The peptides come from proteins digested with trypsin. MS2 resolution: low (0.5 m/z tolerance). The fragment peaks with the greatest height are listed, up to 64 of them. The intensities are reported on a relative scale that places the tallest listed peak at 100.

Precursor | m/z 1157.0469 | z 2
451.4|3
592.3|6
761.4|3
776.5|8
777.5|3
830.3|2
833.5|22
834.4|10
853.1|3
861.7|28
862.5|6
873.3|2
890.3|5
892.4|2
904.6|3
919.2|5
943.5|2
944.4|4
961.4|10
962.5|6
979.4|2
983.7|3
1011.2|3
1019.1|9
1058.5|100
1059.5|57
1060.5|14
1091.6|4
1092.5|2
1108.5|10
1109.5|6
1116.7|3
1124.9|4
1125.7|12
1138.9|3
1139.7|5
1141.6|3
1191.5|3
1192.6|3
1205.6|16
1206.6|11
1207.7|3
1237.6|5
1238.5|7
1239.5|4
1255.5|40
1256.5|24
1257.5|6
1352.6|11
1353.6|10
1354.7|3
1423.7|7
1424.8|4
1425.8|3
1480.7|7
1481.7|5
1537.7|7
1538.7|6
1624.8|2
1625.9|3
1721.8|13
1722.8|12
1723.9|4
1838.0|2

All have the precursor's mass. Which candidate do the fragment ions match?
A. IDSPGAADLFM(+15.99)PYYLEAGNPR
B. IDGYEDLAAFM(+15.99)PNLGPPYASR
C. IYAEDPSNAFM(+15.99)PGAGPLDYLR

Best fit: C
Series b and y, matched ions: 1 for A, 0 for B and 21 for C.

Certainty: confident
Interpreted peaks: y3 at 451.4, b5 at 592.3, y6 at 776.5, y6 iso1 at 777.5, y7 at 833.5, y7 iso1 at 834.4, y16 2+ at 861.7, b8-NH3 at 873.3, b8 at 890.3, y8 at 904.6, y17 2+ at 919.2, b9 or y9 at 961.4, y18 2+ at 983.7, y19 2+ at 1019.1, y10 at 1058.5, y10 iso1 at 1059.5, b10 at 1108.5, b10 iso1 at 1109.5, y11 at 1205.6, y11 iso1 at 1206.6, b11-H2O at 1237.6, b11-NH3 at 1238.5, b11-NH3 iso1 at 1239.5, b11 at 1255.5, b11 iso1 at 1256.5, y12 at 1352.6, y12 iso1 at 1353.6, y13 at 1423.7, y13 iso1 at 1424.8, b14 at 1480.7, b14 iso1 at 1481.7, y15 at 1624.8, y16 at 1721.8, y16 iso1 at 1722.8